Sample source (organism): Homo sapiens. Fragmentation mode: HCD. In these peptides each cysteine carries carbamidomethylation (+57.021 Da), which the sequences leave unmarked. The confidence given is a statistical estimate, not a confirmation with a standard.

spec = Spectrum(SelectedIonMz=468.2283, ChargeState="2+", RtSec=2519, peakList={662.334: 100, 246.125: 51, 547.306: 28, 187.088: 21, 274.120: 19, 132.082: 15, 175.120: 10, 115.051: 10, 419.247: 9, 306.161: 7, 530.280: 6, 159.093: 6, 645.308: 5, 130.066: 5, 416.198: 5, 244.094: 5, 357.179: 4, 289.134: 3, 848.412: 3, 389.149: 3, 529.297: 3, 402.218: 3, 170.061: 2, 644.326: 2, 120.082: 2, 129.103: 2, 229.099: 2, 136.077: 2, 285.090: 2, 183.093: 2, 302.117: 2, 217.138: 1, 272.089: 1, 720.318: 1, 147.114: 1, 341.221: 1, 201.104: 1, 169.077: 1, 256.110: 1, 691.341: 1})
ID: SWDQLMR, 0.99
Error: +9.6 ppm
Taxon: Homo sapiens
Precursor neutral mass: 934.442 Da
Order not fixed by the main ion series: none
Assignments:
mz,ion
159.093,immonium W
175.120,y1
244.094,DQ internal
246.125,a2
256.110,b2-H2O
274.120,b2
289.134,y2-NH3
302.117,WD internal
306.161,y2
357.179,DQL internal
389.149,b3
402.218,y3-NH3
416.198,y6-NH3 2+
419.247,y3
529.297,y4-H2O
530.280,y4-NH3
547.306,y4
644.326,y5-H2O
645.308,y5-NH3
662.334,y5
848.412,y6